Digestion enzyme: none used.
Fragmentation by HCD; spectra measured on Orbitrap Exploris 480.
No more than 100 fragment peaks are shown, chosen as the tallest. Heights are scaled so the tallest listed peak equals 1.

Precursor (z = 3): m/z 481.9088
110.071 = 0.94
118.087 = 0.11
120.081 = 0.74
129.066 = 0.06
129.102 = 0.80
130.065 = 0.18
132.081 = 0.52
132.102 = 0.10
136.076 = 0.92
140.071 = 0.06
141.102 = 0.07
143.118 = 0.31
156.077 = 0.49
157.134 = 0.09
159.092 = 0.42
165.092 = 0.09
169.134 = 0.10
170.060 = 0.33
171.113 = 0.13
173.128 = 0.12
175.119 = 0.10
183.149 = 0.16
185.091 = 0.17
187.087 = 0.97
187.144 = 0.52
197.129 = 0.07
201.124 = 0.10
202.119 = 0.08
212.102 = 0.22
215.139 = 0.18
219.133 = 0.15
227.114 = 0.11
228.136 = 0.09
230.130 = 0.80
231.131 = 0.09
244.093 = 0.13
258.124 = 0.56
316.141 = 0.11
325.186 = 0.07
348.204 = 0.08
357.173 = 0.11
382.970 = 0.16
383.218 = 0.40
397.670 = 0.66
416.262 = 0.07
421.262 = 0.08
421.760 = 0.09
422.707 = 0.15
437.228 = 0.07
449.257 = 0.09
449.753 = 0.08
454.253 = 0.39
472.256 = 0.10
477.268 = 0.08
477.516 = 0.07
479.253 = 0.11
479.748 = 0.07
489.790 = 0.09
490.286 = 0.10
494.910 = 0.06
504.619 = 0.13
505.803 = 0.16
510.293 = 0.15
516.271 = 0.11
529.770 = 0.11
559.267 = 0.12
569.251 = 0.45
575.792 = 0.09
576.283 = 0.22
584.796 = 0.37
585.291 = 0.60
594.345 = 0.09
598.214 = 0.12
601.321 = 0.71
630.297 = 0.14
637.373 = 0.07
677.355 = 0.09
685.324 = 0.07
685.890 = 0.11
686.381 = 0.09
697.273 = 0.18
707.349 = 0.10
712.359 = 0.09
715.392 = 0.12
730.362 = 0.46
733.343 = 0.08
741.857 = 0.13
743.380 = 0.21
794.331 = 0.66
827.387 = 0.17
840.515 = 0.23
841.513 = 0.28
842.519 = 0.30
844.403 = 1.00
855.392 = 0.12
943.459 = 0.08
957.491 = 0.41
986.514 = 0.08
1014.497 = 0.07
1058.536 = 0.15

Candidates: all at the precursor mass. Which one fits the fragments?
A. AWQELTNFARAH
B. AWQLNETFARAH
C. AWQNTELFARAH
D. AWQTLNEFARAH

Choice D, AWQTLNEFARAH. The matched b and y ions number 8 for A, 8 for B, 8 for C and 13 for D.

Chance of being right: 99%
Marked peaks:
| m/z | ion |
|---|---|
| 156.08 | y(1) |
| 227.11 | y(2) |
| 383.22 | y(3) |
| 454.25 | y(4) |
| 601.32 | y(5) |
| 730.36 | y(6) |
| 844.40 | y(7) |
| 422.71 | y(7)(2+) |
| 957.49 | y(8) |
| 479.25 | y(8)(2+) |
| 1058.54 | y(9) |
| 529.77 | y(9)(2+) |
| 258.12 | b(2) |
| 437.23 | y(4)-NH3 |
| 712.36 | y(6)-H2O |
| 357.17 | y(6)-NH3(2+) |
| 827.39 | y(7)-NH3 |
| 584.80 | y(10)-H2O(2+) |
| 585.29 | y(10)-NH3(2+) |
| 230.13 | a(2) |
| 187.14 | internal TL-CO |
| 197.13 | internal TL-H2O |
| 215.14 | internal TL |
| 228.14 | internal LN |
| 244.09 | internal NE |
| 110.07 | imm H |
| 120.08 | imm F |
| 159.09 | imm W |